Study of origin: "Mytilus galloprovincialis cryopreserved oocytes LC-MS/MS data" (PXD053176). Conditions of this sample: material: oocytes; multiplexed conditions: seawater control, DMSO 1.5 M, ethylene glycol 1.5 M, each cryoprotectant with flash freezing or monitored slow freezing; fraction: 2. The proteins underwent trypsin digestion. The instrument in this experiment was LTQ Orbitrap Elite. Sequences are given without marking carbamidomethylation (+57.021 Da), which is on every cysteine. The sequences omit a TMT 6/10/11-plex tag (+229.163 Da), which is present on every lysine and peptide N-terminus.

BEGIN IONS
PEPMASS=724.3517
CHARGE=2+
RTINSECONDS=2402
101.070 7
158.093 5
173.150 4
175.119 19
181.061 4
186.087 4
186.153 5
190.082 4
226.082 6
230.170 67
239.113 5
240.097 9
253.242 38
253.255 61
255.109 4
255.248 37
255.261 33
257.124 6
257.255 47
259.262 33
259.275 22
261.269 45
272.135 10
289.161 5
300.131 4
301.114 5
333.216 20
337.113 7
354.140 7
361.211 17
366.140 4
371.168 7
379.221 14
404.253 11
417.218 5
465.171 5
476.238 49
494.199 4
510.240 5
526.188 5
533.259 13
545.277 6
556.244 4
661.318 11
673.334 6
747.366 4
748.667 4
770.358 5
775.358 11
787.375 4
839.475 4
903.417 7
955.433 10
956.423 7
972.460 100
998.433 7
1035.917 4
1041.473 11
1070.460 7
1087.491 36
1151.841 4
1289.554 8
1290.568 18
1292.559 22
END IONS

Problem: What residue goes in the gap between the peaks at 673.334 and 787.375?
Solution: They sit 114.041 apart, and that matches asparagine (N) (residue mass 114.043).

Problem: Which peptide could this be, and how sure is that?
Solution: MN(+0.98)GQNQQQNR - 0.99

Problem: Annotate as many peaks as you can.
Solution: 101.070: Q immonium, 158.093: y1-17, 175.119: y1, 230.170: tag ion, 272.135: y2-17, 289.161: y2, 300.131: int GQN, 301.114: int N(+0.98)GQ, 333.216: a1, 361.211: b1, 371.168: int QNQ, 417.218: y3, 476.238: b2, 533.259: b3, 545.277: y4, 661.318: b4, 673.334: y5, 747.366: a5, 770.358: y6-17, 775.358: b5, 787.375: y6, 903.417: b6, 955.433: y8-17, 972.460: y8, 1070.460: y9-17, 1087.491: y9